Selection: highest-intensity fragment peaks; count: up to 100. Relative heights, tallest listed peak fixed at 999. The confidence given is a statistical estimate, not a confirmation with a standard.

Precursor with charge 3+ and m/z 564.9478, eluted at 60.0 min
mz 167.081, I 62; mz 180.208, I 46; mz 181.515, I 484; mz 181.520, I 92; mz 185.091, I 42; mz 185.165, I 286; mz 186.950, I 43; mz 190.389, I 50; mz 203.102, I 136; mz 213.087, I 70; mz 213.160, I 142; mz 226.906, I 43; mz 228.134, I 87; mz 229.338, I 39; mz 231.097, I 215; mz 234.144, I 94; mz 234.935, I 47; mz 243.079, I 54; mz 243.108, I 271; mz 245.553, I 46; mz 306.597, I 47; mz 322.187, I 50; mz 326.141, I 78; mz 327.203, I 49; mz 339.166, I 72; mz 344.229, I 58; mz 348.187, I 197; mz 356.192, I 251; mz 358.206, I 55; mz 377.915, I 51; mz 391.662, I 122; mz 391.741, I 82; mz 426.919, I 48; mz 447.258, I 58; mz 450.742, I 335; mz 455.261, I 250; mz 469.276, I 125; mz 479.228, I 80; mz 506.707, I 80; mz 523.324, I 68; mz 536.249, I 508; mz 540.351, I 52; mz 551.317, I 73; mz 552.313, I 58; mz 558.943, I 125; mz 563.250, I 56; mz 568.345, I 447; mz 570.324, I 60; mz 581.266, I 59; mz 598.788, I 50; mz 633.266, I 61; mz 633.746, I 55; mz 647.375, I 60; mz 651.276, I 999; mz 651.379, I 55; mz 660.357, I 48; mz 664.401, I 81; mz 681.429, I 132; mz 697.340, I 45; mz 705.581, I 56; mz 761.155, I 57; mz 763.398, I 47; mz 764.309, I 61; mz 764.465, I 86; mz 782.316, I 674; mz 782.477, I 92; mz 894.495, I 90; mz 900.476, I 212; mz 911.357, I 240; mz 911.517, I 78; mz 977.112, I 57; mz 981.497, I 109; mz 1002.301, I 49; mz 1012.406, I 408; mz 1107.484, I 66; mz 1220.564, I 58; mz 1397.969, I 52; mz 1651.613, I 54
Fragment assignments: 651.276 -> y6, 782.316 -> y7, 536.249 -> y5, 568.345 -> b5, 1012.406 -> y9, 185.165 -> a2, 243.108 -> int NQ, 356.192 -> int LNQ, 455.261 -> b4, 911.357 -> y8, 231.097 -> int TE, 348.187 -> y3, 213.160 -> b2, 203.102 -> int TE-CO, 681.429 -> b6, 558.943 -> prec-H2O(3+), 469.276 -> int LNQL, 391.662 -> y7(2+), 234.144 -> y2, 782.477 -> b7, 894.495 -> b8-NH3, 228.134 -> int LN, 764.465 -> b7-H2O, 664.401 -> b6-NH3, 479.228 -> y4, 506.707 -> y9(2+), 326.141 -> y6(2+), 911.517 -> b8, 551.317 -> b5-NH3, 213.087 -> int TE-H2O, 1107.484 -> y10-H2O, 633.266 -> y6-H2O, 764.309 -> y7-H2O, 1220.564 -> y11-H2O, 563.250 -> y10(2+), 540.351 -> a5, 327.203 -> b3
Ranking:
- VLNQLLTEMDGMNSK: almost certain
Molecular formula: C70H121N19O25S2
Calculated mass: 1691.8222 Da
Error: -0.4 ppm
Share of listed intensity explained: 69%
Bond coverage: 12 of 14
Protein match: Uncharacterized protein (CHLRE_06g269950v5, A8HW56)
Position in protein: 607-621
Organism: Chlamydomonas reinhardtii
Order not shown by the fragments: V1-L2, S14-K15

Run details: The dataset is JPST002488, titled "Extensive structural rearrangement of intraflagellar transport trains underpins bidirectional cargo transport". The sample was taken from Chlamydomonas reinhardtii. Proteolysis was carried out with trypsin. Acquired on Orbitrap Eclipse.